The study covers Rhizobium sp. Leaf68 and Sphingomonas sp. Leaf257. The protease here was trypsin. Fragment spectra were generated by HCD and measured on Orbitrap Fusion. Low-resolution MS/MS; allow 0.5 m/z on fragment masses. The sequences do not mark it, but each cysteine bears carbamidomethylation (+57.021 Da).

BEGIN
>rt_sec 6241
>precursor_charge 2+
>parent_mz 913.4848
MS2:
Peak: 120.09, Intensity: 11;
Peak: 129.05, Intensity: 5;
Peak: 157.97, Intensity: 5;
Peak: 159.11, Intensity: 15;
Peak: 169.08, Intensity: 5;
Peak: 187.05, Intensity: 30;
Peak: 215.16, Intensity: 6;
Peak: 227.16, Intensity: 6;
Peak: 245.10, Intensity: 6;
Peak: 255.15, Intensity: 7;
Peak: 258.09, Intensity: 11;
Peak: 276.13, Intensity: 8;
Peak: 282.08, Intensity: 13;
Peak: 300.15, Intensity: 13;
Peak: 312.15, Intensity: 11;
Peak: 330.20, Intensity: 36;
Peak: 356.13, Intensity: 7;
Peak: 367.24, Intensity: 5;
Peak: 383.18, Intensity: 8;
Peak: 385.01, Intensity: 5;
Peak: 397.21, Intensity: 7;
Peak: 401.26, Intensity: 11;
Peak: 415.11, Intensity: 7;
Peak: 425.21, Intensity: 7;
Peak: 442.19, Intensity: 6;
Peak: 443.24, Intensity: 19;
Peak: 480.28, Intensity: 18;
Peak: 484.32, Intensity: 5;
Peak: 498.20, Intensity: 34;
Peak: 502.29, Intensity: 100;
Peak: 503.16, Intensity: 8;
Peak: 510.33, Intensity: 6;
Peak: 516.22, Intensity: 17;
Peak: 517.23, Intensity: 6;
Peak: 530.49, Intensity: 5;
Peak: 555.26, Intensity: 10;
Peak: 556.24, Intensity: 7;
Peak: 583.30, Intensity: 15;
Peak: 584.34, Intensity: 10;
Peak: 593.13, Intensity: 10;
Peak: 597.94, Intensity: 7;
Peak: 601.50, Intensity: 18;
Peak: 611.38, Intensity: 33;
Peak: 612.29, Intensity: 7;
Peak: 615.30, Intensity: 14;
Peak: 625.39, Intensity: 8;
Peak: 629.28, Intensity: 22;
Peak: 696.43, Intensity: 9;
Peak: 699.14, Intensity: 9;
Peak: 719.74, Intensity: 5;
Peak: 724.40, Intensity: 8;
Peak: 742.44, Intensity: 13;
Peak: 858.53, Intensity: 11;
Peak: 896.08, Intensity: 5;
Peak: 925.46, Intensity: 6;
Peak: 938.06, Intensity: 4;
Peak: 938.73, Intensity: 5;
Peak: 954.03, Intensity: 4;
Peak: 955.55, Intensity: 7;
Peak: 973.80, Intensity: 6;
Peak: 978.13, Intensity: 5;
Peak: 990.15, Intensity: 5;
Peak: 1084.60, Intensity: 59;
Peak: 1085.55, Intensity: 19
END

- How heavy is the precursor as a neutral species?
  Take the m/z, subtract 1.00728, multiply what remains by 2, and you get 1824.955 Da.

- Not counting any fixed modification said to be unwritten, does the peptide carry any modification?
  The answer is no.

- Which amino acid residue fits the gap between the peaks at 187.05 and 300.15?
  That is a gap of 113.10, so it matches leucine or isoleucine (L/I) (residue mass 113.08).

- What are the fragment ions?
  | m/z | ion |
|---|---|
| 276.13 | y2 +EK |
| 502.29 | y4 +PE |
| 615.30 | y5 +L |
| 858.53 | y7 +GW |
| 1084.60 | y9 +PE |
| 187.05 | b2 +SV |
| 300.15 | b3 +L |
| 401.26 | b4 +T |
| 516.22 | b5 +D |
| 629.28 | b6 +I |
| 742.44 | b7 +L |
| 129.05 | y1-H2O |
| 258.09 | y2-H2O |
| 484.32 | y4-H2O |
| 169.08 | b2-H2O |
| 282.08 | b3-H2O |
| 383.18 | b4-H2O |
| 498.20 | b5-H2O |
| 611.38 | b6-H2O |
| 724.40 | b7-H2O |
| 503.16 | y4 isotope |
| 517.23 | b5 isotope |
| 1085.55 | y9 isotope |

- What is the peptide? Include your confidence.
  SVLTDILPEGWLPEEK 99%

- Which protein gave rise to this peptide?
  S-adenosylmethionine synthase (metK, A0ABU5LQD6, Sphingomonas sanguinis), residues 219 to 234.

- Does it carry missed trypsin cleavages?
  There are none.

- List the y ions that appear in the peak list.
  y2, y4, y5, y7 and y9.